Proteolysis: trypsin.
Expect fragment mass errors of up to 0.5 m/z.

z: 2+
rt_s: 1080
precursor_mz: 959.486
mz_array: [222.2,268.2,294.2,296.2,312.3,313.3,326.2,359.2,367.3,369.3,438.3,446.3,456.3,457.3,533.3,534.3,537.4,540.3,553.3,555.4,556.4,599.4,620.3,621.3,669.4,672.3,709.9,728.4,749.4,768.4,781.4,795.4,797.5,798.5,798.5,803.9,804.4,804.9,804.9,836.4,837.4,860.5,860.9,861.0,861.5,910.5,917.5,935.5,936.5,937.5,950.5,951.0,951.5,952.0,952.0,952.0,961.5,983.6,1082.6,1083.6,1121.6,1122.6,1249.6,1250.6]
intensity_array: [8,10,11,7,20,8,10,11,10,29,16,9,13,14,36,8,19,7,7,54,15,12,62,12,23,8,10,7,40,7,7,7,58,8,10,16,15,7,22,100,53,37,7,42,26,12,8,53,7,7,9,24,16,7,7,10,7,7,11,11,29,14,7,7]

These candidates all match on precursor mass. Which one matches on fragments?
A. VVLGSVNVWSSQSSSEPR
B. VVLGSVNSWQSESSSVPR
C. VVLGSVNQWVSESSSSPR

Choose C, VVLGSVNQWVSESSSSPR. Count of matched b and y ions: 9 for A, 8 for B and 19 for C.

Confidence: confident, 99%
Labelled peaks: 294.2 b3-H2O; 312.3 b3; 359.2 y3; 369.3 b4; 438.3 b5-H2O; 446.3 y4; 456.3 b5; 533.3 y5; 534.3 y5 isotope; 537.4 b6-H2O; 555.4 b6; 556.4 b6 isotope; 620.3 y6; 621.3 y6 isotope; 669.4 b7; 749.4 y7; 797.5 b8; 798.5 b8 isotope; 803.9 y15++; 836.4 y8; 837.4 y8 isotope; 860.5 y16++; 917.5 y9-H2O; 935.5 y9; 936.5 y9 isotope; 950.5 precursor-H2O++; 983.6 b9; 1082.6 b10; 1121.6 y10; 1122.6 y10 isotope; 1249.6 y11